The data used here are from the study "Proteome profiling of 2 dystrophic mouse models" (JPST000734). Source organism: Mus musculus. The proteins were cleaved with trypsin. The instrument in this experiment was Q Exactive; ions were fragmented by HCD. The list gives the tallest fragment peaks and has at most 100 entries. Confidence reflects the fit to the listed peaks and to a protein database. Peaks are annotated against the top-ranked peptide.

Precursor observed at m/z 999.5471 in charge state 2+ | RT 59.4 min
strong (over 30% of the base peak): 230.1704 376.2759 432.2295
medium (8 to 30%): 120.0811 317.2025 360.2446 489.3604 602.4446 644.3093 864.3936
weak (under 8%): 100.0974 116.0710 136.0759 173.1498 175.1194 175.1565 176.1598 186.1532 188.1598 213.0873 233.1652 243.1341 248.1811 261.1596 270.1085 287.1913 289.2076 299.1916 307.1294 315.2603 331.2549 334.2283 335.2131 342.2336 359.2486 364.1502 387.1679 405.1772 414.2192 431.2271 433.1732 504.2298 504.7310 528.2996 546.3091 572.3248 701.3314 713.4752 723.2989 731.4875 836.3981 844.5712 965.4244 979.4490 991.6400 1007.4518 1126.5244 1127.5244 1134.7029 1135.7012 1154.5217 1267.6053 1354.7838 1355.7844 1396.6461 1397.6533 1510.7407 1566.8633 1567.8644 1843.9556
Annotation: 376.2759 (y1 +K[TMT6plex]); 489.3604 (y2 +L); 602.4446 (y3 +I); 731.4875 (y4 +E); 844.5712 (y5 +L); 991.6400 (y6 +F); 1134.7029 (y7 +E[Methyl]); 1354.7838 (y9 +GY); 1566.8633 (y11 +PD); 317.2025 (b1 +[TMT6plex]-S); 432.2295 (b2 +D); 644.3093 (b4 +PD); 701.3314 (b5 +G); 864.3936 (b6 +Y); 1007.4518 (b7 +E[Methyl]); 1154.5217 (b8 +F); 1267.6053 (b9 +L); 1396.6461 (b10 +E); 359.2486 (y1-NH3); 713.4752 (y4-H2O); 414.2192 (b2-H2O); 289.2076 (a1); 836.3981 (a6); 1126.5244 (a8); 213.0873 (DP internal); 233.1652 (FL-CO internal); 243.1341 (LE internal); 261.1596 (FL internal); 270.1085 (PDG internal); 307.1294 (YE[Methyl] internal); 364.1502 (GYE[Methyl] internal); 433.1732 (PDGY internal); 723.2989 (PDGYE[Methyl]F internal); 120.0811 (immonium F); 136.0759 (immonium Y); 230.1704 (cleaved tag); 1127.5244 (a8 isotope); 1135.7012 (y7 isotope); 1355.7844 (y9 isotope); 1397.6533 (b10 isotope); 1567.8644 (y11 isotope)
Possible identities:
* [TMT6plex]-SDPDGYE[Methyl]FLEILK[TMT6plex]: 90%
PTMs: a TMT 6/10/11-plex tag on the N-terminus, methylation on E7 and a TMT 6/10/11-plex tag on K13
Theoretical neutral mass: 1997.0763 Da
Error: +1.7 ppm
Matched intensity: 85%
Backbone bonds with an ion: 11 of 12
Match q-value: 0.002
Protein: Calsequestrin-2 (Casq2, O09161)
Organism: Mus musculus
Precursor neutral mass: 1997.080 Da